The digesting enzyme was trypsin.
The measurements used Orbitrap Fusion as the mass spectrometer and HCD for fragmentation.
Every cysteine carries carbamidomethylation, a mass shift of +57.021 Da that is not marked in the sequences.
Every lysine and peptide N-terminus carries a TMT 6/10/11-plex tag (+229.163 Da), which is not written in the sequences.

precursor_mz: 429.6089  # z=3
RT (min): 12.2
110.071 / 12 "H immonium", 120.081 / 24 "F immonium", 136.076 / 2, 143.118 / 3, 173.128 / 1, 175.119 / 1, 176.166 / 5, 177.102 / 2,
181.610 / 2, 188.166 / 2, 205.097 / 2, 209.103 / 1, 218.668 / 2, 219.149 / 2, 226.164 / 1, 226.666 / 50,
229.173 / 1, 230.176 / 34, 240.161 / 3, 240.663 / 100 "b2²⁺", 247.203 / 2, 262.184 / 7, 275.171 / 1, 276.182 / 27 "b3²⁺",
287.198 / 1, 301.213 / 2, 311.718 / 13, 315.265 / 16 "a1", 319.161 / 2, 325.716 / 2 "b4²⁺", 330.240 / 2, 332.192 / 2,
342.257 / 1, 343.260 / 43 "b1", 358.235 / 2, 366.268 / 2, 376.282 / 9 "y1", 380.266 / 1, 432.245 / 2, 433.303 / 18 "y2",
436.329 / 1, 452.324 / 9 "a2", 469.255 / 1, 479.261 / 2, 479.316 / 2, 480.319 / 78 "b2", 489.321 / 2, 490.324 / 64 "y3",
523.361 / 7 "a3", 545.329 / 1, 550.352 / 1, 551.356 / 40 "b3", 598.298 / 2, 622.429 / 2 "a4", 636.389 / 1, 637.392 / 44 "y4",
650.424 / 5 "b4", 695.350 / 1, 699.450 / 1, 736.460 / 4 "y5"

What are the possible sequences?
IHAVFGGK
Probability: 0.99

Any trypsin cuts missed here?
Zero missed sites.

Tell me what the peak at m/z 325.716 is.
The peak at m/z 325.716 comes from b4²⁺, that is, the first 4 residues (IHAV), charge 2+.